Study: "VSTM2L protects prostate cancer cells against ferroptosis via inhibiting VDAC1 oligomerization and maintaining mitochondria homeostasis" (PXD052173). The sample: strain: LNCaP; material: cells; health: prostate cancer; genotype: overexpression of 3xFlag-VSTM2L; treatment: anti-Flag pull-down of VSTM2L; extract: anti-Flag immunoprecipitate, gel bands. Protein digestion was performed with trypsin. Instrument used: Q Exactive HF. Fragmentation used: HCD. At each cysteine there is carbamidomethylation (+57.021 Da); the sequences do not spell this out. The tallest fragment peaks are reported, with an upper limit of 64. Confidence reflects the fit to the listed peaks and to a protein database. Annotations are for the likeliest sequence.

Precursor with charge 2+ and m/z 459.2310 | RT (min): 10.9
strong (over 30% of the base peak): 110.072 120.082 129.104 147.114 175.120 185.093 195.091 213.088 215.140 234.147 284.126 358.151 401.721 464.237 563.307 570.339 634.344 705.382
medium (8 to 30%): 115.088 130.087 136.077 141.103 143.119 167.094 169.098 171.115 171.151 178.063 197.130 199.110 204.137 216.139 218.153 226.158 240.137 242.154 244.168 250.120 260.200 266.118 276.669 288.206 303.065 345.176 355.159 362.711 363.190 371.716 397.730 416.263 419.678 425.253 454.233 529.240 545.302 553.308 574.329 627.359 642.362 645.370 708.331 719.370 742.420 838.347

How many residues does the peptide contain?
Its length is 9 residues.

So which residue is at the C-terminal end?
Lysine (K)

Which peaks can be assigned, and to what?
129.10 is y1-H2O, 130.09 is y1-NH3, 141.10 is internal-PA-CO, 143.12 is internal-AV-CO, 147.11 is y1, 169.10 is internal-PA, 171.12 is internal-AV, 185.09 is a2, 213.09 is b2, 234.15 is y2, 240.14 is internal-PAA, 242.15 is internal-AAV, 266.12 is b3-H2O, 284.13 is b3, 345.18 is y3-H2O, 355.16 is b4, 363.19 is y3, 401.72 is y8++, 454.23 is b5, 464.24 is y4, 563.31 is y5, 634.34 is y6, 705.38 is y7

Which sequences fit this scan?
1. DPAAVTESK (0.99)

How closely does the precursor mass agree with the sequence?
The error is -3.0 ppm, given a calculated m/z of 459.2324.

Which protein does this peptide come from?
Signal peptide peptidase (HM13, Q8TCT9), residues 353 to 361.

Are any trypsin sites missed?
Missed cleavages: none.

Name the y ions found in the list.
y1, y2, y3, y4, y5, y6, y7 and y8.